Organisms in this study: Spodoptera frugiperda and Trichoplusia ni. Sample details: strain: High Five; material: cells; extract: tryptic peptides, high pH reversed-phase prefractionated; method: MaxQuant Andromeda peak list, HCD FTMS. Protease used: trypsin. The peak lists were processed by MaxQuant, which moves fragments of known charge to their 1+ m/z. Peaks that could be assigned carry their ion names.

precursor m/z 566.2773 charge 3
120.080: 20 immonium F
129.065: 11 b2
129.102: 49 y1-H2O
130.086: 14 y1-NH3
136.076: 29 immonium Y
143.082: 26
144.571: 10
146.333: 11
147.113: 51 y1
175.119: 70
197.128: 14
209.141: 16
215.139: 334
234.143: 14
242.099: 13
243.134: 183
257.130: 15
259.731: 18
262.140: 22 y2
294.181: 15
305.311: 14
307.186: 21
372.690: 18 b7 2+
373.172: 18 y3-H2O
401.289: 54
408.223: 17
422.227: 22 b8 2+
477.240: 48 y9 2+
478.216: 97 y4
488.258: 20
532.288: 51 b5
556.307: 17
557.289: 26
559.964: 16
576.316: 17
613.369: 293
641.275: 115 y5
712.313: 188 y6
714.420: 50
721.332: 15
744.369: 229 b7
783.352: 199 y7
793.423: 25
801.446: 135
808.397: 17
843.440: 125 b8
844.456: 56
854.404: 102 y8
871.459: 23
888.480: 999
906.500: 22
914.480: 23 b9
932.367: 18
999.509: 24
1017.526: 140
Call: AGQKFPDVAAAYSEDK
Assignment confidence: very high, 99%
Modified residues: none
Chemical formula: C75H113N19O26
Mass error: -0.2 ppm
Backbone bonds with an ion: 10 of 15
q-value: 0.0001
Neutral mass: 1695.810 Da
Order not fixed by the main ion series: A1-G2, Q3-F5, P6-D7, S13-E14